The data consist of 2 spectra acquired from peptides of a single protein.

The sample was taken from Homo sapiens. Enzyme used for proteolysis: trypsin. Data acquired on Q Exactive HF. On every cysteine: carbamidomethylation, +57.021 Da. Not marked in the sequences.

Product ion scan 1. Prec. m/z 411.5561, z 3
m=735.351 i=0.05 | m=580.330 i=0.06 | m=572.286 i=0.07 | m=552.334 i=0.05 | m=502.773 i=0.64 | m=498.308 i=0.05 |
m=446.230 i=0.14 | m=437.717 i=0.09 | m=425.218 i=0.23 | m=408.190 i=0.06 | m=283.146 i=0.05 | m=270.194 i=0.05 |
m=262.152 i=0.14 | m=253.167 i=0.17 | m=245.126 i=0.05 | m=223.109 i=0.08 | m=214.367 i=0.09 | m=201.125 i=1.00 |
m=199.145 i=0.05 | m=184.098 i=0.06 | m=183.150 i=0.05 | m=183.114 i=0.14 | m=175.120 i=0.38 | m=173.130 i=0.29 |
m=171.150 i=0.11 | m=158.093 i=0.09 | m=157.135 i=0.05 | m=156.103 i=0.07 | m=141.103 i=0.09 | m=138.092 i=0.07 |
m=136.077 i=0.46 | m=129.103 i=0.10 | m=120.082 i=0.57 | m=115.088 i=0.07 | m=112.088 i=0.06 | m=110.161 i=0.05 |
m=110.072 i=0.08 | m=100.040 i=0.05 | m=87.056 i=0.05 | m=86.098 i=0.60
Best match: DLLRYFYSR
ID confidence: 99%
Ion assignments:
175.120	y1+
262.152	y2+
425.218	y3+
572.286	y4+
735.351	y5+
446.230	y6++
502.773	y7++
498.308	b4+
158.093	y1-NH3+
245.126	y2-NH3+
408.190	y3-NH3+
437.717	y6-NH3++
201.125	a2+
270.194	int(LR)
580.330	int(LRYF)
86.098	immonium L/I
112.088	immonium R-NH3
120.082	immonium F
136.077	immonium Y

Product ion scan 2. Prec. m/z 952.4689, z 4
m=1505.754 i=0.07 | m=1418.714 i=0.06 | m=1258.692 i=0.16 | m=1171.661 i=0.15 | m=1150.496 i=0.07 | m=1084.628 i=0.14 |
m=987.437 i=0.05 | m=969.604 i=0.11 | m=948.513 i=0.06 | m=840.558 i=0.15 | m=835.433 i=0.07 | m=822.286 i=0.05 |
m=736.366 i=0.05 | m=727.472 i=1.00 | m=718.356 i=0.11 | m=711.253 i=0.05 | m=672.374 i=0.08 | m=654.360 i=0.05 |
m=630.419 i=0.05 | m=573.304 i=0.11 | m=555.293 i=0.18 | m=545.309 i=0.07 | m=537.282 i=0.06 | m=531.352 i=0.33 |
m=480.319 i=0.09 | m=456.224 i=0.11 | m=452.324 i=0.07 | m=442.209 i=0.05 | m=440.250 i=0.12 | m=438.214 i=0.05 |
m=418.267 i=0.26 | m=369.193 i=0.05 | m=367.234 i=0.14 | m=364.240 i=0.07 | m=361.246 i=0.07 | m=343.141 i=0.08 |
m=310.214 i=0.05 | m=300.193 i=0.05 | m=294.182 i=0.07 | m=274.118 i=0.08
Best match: VSWSLVYLPTIQSCWNYGFSCSSDELPVLGLTK
ID confidence: 99%
Ion assignments:
361.246	y3+
418.267	y4+
531.352	y5+
630.419	y6+
727.472	y7+
364.240	y7++
840.558	y8+
969.604	y9+
1084.628	y10+
1171.661	y11+
1258.692	y12+
1418.714	y13+
1505.754	y14+
573.304	b5+
672.374	b6+
835.433	b7+
948.513	b8+
442.209	b4-H2O+
555.293	b5-H2O+
654.360	b6-H2O+
545.309	a5+
274.118	int(SW)
300.193	int(SLV)
310.214	int(LPV)
367.234	int(PVLG)
440.250	int(PTIQ)
480.319	int(PVLGL)

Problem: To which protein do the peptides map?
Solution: Galectin-3-binding protein (LGALS3BP, Q08380).

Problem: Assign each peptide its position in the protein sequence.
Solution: DLLRYFYSR (207-215), VSWSLVYLPTIQSCWNYGFSCSSDELPVLGLTK (476-508).

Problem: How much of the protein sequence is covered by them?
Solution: Covered: 42 of 585 residues = 7%.